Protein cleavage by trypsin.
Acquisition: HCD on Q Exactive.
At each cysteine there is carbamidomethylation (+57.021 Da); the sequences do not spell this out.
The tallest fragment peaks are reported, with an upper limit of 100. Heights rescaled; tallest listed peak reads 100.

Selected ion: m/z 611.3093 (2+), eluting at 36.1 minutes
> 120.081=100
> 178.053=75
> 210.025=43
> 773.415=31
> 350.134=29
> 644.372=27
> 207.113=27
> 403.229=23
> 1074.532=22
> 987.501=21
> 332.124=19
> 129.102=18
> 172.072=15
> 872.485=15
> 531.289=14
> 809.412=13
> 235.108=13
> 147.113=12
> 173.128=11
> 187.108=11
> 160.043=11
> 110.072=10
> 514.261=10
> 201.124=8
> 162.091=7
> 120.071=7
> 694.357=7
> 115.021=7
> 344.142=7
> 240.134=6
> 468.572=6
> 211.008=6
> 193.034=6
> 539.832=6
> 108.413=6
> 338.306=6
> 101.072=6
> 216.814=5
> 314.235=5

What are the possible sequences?
FSDVEIQGAQK
Confidence: 99%

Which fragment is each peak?
101.072 (imm(Q)) | 120.081 (imm(F)) | 129.102 (y1-H2O) | 147.113 (y1) | 207.113 (a2) | 235.108 (b2) | 332.124 (b3-H2O) | 344.142 (DVE internal) | 350.134 (b3) | 403.229 (y4) | 514.261 (y5-NH3) | 531.289 (y5) | 644.372 (y6) | 773.415 (y7) | 872.485 (y8) | 987.501 (y9) | 1074.532 (y10)

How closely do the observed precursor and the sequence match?
Calculated m/z 611.3091 implies an error of +0.3 ppm.

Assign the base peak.
m/z: 120.081 | Ion: imm(F) | Description: the immonium ion of phenylalanine

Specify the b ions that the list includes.
b2 and b3.